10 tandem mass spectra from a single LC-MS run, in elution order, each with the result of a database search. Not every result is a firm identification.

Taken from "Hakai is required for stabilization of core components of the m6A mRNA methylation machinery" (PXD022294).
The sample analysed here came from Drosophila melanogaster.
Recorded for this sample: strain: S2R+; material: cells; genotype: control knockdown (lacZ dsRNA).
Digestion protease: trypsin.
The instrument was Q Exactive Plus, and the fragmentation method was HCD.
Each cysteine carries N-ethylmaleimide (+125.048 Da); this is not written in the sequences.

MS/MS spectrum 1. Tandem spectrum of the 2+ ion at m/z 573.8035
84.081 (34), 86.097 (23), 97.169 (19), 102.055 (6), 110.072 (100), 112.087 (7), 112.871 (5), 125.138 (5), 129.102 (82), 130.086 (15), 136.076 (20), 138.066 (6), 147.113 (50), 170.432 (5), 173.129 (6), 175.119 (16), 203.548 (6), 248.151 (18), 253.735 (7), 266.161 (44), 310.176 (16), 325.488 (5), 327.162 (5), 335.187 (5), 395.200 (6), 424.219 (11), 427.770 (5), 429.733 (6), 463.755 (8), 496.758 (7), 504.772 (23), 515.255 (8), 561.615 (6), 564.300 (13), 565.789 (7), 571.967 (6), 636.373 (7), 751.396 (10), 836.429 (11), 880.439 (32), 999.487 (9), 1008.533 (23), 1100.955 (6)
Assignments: y1 at 147.113, y2 at 310.176, y3 at 424.219, y5 at 636.373, y6 at 751.396, y7 at 880.439, y8 at 1008.533, y8++ at 504.772, b2 at 266.161, b3 at 395.200, b7 at 836.429, b8 at 999.487, y1-H2O at 129.102, y1-NH3 at 130.086, b2-H2O at 248.151, precursor-H2O++ at 564.300, K-NH3 immonium at 84.081, L/I immonium at 86.097, E immonium at 102.055, H immonium at 110.072, Y immonium at 136.076
Call: HKEDIVNYK at M+1
Match confidence: confident, 99%
Modified residues: none | Formula: C51H80N14O16 | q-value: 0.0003 | Source protein: Signal peptide peptidase (spp, A7KX19) | Position in protein: 158-166

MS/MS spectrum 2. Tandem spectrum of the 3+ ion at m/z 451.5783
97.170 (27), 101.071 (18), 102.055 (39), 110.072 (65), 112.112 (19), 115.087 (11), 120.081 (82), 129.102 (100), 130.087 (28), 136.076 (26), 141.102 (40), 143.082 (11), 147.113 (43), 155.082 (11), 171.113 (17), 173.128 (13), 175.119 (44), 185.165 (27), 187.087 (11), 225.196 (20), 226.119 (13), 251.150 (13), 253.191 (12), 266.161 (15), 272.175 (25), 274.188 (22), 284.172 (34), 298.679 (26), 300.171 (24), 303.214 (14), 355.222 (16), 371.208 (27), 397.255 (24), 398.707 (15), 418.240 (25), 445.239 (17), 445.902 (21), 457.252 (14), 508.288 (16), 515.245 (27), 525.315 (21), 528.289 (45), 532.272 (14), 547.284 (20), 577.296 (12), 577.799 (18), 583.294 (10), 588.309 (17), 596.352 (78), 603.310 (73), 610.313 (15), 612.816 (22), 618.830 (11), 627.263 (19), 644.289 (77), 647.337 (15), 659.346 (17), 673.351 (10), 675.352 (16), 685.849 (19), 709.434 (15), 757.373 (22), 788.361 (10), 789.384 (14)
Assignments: y1 at 147.113, y2 at 284.172, y3 at 397.255, y4 at 525.315, y5 at 596.352, y5++ at 298.679, y6 at 709.434, y6++ at 355.222, y10++ at 577.296, y11++ at 612.816, b5 at 515.245, b6 at 644.289, b7 at 757.373, y1-H2O at 129.102, y1-NH3 at 130.087, y2-H2O at 266.161, y4-NH3 at 508.288, b6-NH3 at 627.263, precursor-NH3+++ at 445.902, Q immonium at 101.071, E immonium at 102.055, H immonium at 110.072
Call: KAAEDQ[Deamidated]LAQIHK
Match confidence: confident, 99%
Modified residues: deamidation on Q6 | Formula: C58H97N17O20 | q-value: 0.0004 | Source protein: GH01576p (msk, Q86NK4) | Position in protein: 22-33

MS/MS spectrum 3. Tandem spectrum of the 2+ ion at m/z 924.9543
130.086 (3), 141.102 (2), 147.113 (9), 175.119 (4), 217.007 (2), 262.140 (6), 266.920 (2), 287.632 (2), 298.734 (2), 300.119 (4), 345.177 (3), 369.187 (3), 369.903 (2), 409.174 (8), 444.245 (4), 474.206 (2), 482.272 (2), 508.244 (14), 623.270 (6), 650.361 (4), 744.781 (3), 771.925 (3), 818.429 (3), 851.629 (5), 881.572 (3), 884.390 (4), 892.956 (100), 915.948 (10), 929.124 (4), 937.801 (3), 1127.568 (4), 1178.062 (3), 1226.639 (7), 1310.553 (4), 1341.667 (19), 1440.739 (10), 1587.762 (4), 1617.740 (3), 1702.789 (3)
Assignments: y1 at 147.113, y2 at 262.140, y3 at 409.174, y4 at 508.244, y5 at 623.270, b3 at 369.187, b4 at 482.272, b6 at 650.361, b11 at 1127.568, b12 at 1226.639, b13 at 1341.667, b14 at 1440.739, b15 at 1587.762, b16 at 1702.789, y1-NH3 at 130.086, y3-CH4SO at 345.177, y4-CH4SO at 444.245, precursor-CH4SO++ at 892.956, precursor-H2O++ at 915.948
Call: [Delta:H(2)C(2)]-RGELPATTSTSVDVM[Oxidation]DK
Match confidence: likely, 65%
Lower-ranked matches: none of these (unlikely, 35%)

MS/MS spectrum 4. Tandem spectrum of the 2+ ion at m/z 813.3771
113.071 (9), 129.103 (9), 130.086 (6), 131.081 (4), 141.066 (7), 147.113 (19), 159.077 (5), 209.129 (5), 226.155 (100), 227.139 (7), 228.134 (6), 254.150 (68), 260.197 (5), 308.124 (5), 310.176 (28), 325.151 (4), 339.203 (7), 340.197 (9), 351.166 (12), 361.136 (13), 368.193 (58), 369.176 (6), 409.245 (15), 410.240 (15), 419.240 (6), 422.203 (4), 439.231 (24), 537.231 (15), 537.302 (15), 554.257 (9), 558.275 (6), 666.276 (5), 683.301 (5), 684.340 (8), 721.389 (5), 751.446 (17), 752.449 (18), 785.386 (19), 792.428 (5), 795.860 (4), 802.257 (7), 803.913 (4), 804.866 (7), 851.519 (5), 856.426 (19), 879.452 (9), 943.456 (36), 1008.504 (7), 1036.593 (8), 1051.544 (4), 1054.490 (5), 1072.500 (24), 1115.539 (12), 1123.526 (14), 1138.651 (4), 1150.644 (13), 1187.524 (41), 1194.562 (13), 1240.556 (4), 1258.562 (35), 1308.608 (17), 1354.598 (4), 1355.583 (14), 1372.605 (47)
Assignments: y1 at 147.113, y2 at 310.176, y3 at 409.245, y5 at 537.302, y6 at 684.340, y7 at 785.386, y8 at 856.426, y9 at 943.456, y10 at 1072.500, y11 at 1187.524, y12 at 1258.562, y13 at 1372.605, b1 at 141.066, b2 at 254.150, b3 at 368.193, b4 at 439.231, b5 at 554.257, b6 at 683.301, y1-H2O at 129.103, y1-NH3 at 130.086, y7-CH4SO at 721.389, y8-CH4SO at 792.428, y9-CH4SO at 879.452, y10-CH4SO at 1008.504, y10-H2O at 1054.490, y11-CH4SO at 1123.526, y12-CH4SO at 1194.562, y12-H2O at 1240.556, y13-CH4SO at 1308.608, y13-H2O at 1354.598, y13-NH3 at 1355.583, b3-NH3 at 351.166, b4-NH3 at 422.203, b5-NH3 at 537.231, b6-NH3 at 666.276, a1 at 113.071, a2 at 226.155, a3 at 340.197, precursor-NH3++ at 804.866, internal SA-CO at 131.081, internal SA at 159.077, internal LN at 228.134
Call: [Delta:H(2)C(2)]-NLNADESATM[Oxidation]GAVYK
Match confidence: unlikely, 35%
Lower-ranked matches: none of these (likely, 65%)

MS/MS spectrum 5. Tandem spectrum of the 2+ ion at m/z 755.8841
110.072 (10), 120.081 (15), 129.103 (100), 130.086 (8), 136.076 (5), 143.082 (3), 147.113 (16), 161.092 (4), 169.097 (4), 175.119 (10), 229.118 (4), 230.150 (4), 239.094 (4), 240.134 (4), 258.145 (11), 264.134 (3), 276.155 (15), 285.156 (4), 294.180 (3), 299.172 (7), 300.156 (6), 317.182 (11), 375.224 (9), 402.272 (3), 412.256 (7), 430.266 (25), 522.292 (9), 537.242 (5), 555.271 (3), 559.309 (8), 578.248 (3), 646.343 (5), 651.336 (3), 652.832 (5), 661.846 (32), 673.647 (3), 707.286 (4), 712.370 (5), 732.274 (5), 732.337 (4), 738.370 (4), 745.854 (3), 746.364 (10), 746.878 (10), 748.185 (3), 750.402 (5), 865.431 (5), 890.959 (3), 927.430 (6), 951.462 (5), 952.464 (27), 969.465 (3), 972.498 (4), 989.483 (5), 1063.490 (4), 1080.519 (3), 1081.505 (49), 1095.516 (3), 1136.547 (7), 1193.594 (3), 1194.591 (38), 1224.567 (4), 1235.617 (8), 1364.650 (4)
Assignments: y1 at 147.113, y2 at 276.155, y3 at 375.224, y4 at 522.292, y5 at 651.336, y6 at 750.402, y7 at 865.431, y8 at 952.464, y9 at 1081.505, y10 at 1194.591, y11++ at 661.846, y12++ at 712.370, b3 at 317.182, b4 at 430.266, b5 at 559.309, b6 at 646.343, b9 at 989.483, b10 at 1136.547, b11 at 1235.617, b12 at 1364.650, y1-H2O at 129.103, y1-NH3 at 130.086, y2-H2O at 258.145, y9-H2O at 1063.490, b3-H2O at 299.172, b3-NH3 at 300.156, b4-H2O at 412.256, a2 at 161.092, a4 at 402.272, precursor-H2O++ at 746.878, internal VE at 229.118, internal TK at 230.150, F immonium at 120.081
Call: STKIESDVEFVQ[Deamidated]K
Match confidence: confident, 99%
Modified residues: deamidation on Q12 | Formula: C66H107N15O25 | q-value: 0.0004

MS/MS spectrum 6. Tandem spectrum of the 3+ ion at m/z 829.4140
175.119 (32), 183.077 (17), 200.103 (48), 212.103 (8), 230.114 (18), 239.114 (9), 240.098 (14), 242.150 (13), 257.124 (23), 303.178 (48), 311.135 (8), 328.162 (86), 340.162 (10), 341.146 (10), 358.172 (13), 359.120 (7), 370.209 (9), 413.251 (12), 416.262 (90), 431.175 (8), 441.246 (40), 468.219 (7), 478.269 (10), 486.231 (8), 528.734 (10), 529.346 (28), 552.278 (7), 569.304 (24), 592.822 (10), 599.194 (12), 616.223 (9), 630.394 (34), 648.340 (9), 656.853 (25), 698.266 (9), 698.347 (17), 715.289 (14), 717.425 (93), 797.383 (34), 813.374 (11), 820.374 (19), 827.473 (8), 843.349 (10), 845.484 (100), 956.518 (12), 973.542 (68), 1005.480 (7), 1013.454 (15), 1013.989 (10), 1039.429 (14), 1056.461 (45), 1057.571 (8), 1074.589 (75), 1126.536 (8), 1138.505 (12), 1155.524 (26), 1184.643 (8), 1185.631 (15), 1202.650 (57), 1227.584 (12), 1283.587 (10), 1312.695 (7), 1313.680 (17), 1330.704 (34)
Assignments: y1 at 175.119, y2 at 303.178, y3 at 416.262, y4 at 529.346, y5 at 630.394, y6 at 717.425, y7 at 845.484, y8 at 973.542, y9 at 1074.589, y10 at 1202.650, y11 at 1330.704, b2 at 200.103, b3 at 328.162, b4 at 441.246, b5 at 569.304, b6 at 698.347, b7 at 813.374, b9 at 1056.461, b10 at 1155.524, b11 at 1283.587, y7-H2O at 827.473, y8-NH3 at 956.518, y8-H2O++ at 478.269, y9-NH3 at 1057.571, y10-H2O at 1184.643, y10-NH3 at 1185.631, y10-H2O++ at 592.822, y11-H2O at 1312.695, y11-NH3 at 1313.680, y11-H2O++ at 656.853, y17-H2O++ at 1013.989, b2-NH3 at 183.077, b3-NH3 at 311.135, b5-NH3 at 552.278, b9-NH3 at 1039.429, b10-NH3 at 1138.505, a4 at 413.251, internal QT-H2O at 212.103, internal QT at 230.114, internal QI at 242.150, internal QQ at 257.124, internal QQT-H2O at 340.162, internal QQT at 358.172, internal EDN at 359.120, internal QQI at 370.209, internal QQTQ at 486.231
Call: AQQIQEDNEVQQTQQSTILQR at M+1
Match confidence: confident, 99%
Modified residues: none | Formula: C101H169N33O40 | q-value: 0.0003

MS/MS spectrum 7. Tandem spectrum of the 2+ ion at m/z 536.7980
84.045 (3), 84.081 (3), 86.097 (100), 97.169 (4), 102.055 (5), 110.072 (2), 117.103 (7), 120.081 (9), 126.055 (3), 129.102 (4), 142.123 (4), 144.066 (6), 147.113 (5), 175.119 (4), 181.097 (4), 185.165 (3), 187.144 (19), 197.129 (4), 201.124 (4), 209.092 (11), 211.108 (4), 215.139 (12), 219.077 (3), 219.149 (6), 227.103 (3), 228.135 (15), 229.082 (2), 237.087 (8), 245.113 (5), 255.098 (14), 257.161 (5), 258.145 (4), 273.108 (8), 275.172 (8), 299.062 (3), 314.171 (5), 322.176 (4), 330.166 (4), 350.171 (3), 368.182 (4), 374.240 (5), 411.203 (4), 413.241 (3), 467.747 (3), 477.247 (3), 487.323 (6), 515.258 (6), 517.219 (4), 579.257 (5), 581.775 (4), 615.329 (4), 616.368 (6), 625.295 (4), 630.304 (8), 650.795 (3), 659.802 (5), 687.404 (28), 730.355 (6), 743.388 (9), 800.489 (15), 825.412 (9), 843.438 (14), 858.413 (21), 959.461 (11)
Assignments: y1 at 147.113, y2 at 275.172, y3 at 374.240, y4 at 487.323, y5 at 616.368, y6 at 687.404, y7 at 800.489, b2 at 273.108, y1-H2O at 129.102, y2-H2O at 257.161, y2-NH3 at 258.145, b2-H2O at 255.098, b3-H2O at 368.182, a1 at 144.066, a2 at 245.113, internal TI-CO at 187.144, internal TI-H2O at 197.129, internal TI at 215.139, internal VQ at 228.135, internal IAE at 314.171, internal AELV at 413.241, E-H2O immonium at 84.045, K-NH3 immonium at 84.081, L/I immonium at 86.097, E immonium at 102.055
Call: [Acetyl]-ETIAELVQK
Match confidence: probable, 85%
Lower-ranked matches: none of these (unlikely, 15%)
Modified residues: acetylation on the N-terminus | Formula: C47H81N11O17 | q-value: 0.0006 | Source protein: E1 ubiquitin-activating enzyme (Uba1, Q8T0L3) | Position in protein: 920-928

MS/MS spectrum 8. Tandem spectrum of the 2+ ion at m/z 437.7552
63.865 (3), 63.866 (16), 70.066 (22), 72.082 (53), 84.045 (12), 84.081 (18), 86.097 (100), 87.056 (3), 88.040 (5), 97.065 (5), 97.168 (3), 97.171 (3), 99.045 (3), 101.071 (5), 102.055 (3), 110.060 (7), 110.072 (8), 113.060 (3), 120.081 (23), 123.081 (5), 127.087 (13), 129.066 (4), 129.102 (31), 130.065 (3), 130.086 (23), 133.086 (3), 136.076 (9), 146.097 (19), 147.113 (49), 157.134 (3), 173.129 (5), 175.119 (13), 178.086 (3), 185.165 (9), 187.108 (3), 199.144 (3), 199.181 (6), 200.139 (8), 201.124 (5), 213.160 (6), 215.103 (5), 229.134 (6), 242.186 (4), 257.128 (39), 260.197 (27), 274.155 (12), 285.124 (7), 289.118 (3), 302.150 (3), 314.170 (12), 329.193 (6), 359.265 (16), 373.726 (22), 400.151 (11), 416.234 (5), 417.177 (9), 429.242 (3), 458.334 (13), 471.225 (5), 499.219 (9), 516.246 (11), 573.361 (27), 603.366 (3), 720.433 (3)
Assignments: y1 at 147.113, y2 at 260.197, y3 at 359.265, y4 at 458.334, y5 at 573.361, y6 at 720.433, b2 at 302.150, b3 at 417.177, b4 at 516.246, y1-H2O at 129.102, y1-NH3 at 130.086, y2-H2O at 242.186, b2-NH3 at 285.124, b3-NH3 at 400.151, b4-NH3 at 499.219, a1 at 127.087, a2 at 274.155, precursor-NH3++ at 429.242, internal VI-CO at 185.165, internal DV-CO at 187.108, internal VV at 199.144, internal VI at 213.160, internal DV at 215.103, internal DVV at 314.170, V immonium at 72.082, Q-NH3 immonium at 84.045, K-NH3 immonium at 84.081, L/I immonium at 86.097, D immonium at 88.040, Q immonium at 101.071, F immonium at 120.081
Call: [Delta:H(2)C(2)]-QFDVVIK
Match confidence: likely, 80%
Lower-ranked matches: none of these (unlikely, 20%)

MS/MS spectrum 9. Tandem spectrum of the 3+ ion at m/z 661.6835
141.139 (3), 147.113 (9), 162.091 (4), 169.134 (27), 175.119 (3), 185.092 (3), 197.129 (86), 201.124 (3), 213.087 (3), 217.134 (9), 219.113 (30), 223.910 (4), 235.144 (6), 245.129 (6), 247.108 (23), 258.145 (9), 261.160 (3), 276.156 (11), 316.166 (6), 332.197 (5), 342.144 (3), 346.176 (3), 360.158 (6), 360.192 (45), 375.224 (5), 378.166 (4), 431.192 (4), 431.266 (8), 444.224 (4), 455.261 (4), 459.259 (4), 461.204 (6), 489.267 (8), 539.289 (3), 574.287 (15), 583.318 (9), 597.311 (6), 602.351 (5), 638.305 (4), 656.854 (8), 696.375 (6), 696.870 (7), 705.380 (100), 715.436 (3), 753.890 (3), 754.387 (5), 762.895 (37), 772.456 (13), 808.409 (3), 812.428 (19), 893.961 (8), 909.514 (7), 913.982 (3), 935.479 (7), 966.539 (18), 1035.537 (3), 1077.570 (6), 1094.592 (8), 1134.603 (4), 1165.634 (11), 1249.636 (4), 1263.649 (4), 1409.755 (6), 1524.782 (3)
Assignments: y1 at 147.113, y2 at 276.156, y3 at 375.224, y4 at 489.267, y5 at 602.351, y6 at 715.436, y7 at 772.456, y8 at 909.514, y8++ at 455.261, y9 at 966.539, y10 at 1094.592, y11 at 1165.634, y11++ at 583.318, y12++ at 656.854, y13 at 1409.755, y13++ at 705.380, y14 at 1524.782, y14++ at 762.895, y15++ at 812.428, y16++ at 893.961, b2 at 197.129, b3 at 360.192, b4 at 459.259, b5 at 574.287, y2-H2O at 258.145, y10-NH3 at 1077.570, y10-NH3++ at 539.289, y13-H2O++ at 696.375, y13-NH3++ at 696.870, y14-H2O++ at 753.890, y14-NH3++ at 754.387, a2 at 169.134, a3 at 332.197, a4 at 431.266, internal DP-CO at 185.092, internal DP at 213.087, internal PF-CO at 217.134, internal FA at 219.113, internal PF at 245.129, internal PFA at 316.166, internal DPF at 360.158, internal YVD at 378.166, internal DPFA at 431.192, internal PFAQ at 444.224, internal PFAQGH at 638.305
Call: [Delta:H(2)C(2)]-LGYVDPFAQGHGLLNVEK
Match confidence: likely, 75%
Lower-ranked matches: none of these (unlikely, 25%)

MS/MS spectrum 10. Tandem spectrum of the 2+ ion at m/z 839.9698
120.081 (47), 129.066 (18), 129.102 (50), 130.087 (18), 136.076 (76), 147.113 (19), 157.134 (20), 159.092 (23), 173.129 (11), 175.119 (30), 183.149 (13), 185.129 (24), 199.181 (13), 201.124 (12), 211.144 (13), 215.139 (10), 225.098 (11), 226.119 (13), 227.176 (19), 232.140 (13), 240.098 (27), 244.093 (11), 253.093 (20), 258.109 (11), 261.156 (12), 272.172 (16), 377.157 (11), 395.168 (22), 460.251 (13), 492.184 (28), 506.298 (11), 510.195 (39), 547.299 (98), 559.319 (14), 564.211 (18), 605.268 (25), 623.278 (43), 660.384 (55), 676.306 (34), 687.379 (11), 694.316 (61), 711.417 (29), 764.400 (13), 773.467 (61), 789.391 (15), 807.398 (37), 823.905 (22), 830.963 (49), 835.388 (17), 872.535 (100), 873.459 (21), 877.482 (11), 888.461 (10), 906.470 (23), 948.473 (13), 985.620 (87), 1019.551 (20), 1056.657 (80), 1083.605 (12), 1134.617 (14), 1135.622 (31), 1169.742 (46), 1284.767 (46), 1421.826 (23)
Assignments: y1 at 175.119, y4 at 547.299, y5 at 660.384, y6 at 773.467, y7 at 872.535, y8 at 985.620, y9 at 1056.657, y10 at 1169.742, y11 at 1284.767, y12 at 1421.826, y12++ at 711.417, b2 at 258.109, b3 at 395.168, b4 at 510.195, b5 at 623.278, b6 at 694.316, b7 at 807.398, b8 at 906.470, b9 at 1019.551, b2-H2O at 240.098, b3-H2O at 377.157, b4-H2O at 492.184, b5-H2O at 605.268, b6-H2O at 676.306, b7-H2O at 789.391, b8-H2O at 888.461, precursor-H2O++ at 830.963, internal LA-CO at 157.134, internal IP-CO at 183.149, internal LA at 185.129, internal II-CO at 199.181, internal IP at 211.144, internal HD-CO at 225.098, internal PQ at 226.119, internal II at 227.176, internal HD at 253.093, F immonium at 120.081
Call: [Acetyl]-SQHDLAIVIIPQFR
Match confidence: probable, 90%
Modified residues: acetylation on the N-terminus | Formula: C77H123N21O21 | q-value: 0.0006